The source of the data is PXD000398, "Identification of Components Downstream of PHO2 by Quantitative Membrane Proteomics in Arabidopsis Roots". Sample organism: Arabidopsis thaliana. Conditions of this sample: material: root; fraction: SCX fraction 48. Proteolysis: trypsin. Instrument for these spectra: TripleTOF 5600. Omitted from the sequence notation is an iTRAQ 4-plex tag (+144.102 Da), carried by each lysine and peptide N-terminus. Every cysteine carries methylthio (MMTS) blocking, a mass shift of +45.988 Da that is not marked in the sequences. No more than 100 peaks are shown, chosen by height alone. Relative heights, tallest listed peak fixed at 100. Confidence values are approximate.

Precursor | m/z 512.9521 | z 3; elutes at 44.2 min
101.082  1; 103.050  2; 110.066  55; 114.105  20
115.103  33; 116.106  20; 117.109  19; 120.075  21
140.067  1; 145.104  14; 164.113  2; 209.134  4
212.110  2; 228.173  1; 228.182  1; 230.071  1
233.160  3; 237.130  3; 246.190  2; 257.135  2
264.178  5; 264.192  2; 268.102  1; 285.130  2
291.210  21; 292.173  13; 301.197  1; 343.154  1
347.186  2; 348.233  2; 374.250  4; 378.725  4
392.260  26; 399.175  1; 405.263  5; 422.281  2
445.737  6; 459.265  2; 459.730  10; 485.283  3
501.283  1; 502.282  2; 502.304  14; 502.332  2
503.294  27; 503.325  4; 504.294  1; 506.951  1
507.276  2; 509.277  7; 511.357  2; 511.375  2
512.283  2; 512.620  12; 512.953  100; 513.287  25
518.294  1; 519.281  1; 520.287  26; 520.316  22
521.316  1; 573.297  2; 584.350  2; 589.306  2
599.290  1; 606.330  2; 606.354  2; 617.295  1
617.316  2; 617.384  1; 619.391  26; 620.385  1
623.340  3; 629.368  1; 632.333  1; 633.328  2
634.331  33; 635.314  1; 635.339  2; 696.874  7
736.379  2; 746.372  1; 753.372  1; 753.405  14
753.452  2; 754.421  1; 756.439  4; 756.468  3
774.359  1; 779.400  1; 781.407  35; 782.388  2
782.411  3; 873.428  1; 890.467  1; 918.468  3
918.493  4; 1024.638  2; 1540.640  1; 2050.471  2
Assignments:
512.953 precursor+++
781.407 b5+
115.103 reporter
634.331 b4+
503.294 y3-NH3+
520.287 b3+
619.391 y4+
392.260 y2+
513.287 precursor+++ isotope
520.316 y3+
291.210 y1+
116.106 reporter
114.105 reporter
117.109 reporter
753.405 a5+
502.304 y3-H2O+
292.173 b1+
459.730 b6++
509.277 b7++
405.263 b2+
264.178 a1+
378.725 y5++
756.439 y5+
374.250 y2-H2O+
623.340 y9++
918.468 b6+
782.411 b5+ isotope
635.339 b4+ isotope
507.276 precursor-NH3+++
573.297 b8++
502.282 b3-H2O+
617.295 b4-NH3+
890.467 a6+
521.316 y3+ isotope
504.294 y3-NH3+ isotope
399.175 NFH internal
301.197 y4-H2O++
506.951 precursor-H2O+++
Candidate: FLDNFHVQTK
Confidence: 99%
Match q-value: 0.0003
Neutral mass: 1535.834 Da
Residues whose order the peaks leave open: none